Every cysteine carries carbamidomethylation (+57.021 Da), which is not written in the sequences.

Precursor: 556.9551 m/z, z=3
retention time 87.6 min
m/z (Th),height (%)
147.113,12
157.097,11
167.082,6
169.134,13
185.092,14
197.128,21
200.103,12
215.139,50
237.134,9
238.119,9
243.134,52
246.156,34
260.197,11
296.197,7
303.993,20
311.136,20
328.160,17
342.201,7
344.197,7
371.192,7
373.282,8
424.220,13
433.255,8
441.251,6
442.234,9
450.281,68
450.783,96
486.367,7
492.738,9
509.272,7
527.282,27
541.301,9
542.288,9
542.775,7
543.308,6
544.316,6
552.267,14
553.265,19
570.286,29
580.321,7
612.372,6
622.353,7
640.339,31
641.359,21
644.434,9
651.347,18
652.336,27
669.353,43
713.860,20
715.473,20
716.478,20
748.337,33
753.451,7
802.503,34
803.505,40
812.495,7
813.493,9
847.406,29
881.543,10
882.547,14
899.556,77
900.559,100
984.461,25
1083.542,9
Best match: LEFPVVHVSWNDAR
Confidence: near certain, 99%
Runners-up: n/a
Mods: none | Precursor error: +0.9 ppm | Protein match: Inactive C-alpha-formylglycine-generating enzyme 2 (SUMF2, Q58CP2) | Location: 140-153 | Species: Bos taurus | Order not shown by the fragments: L1-E2, P4-V5, S9-W10, N11-D12, A13-R14
Annotation:
a2+	215.14
y4++	238.12
b2+	243.13
y2+	246.16
int PVV	296.20
int FPV	344.20
int PVVH	433.26
y8++	492.74
y11++	640.34
y12++	713.86
y6+	748.34
y7+	847.41
y8+	984.46
y9+	1083.54
Looks chimeric with: QAQIEVVPSASALIIK/3 at m/z 556.33, with y1+ 147.11, b2+ 200.10, y2+ 260.20, b3+ 328.16, y3+ 373.28, y4+ 486.37, b5+ 570.29, y6+ 644.43, b6+ 669.35, y7+ 715.47, y8+ 802.50, y9+ 899.56

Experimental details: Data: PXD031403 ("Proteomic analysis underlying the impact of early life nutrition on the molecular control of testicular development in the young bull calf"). Biological source: Bos taurus. The sample: material: testes parenchyma. Protein cleavage by trypsin. Precursors were fragmented using HCD; instrument: Q Exactive.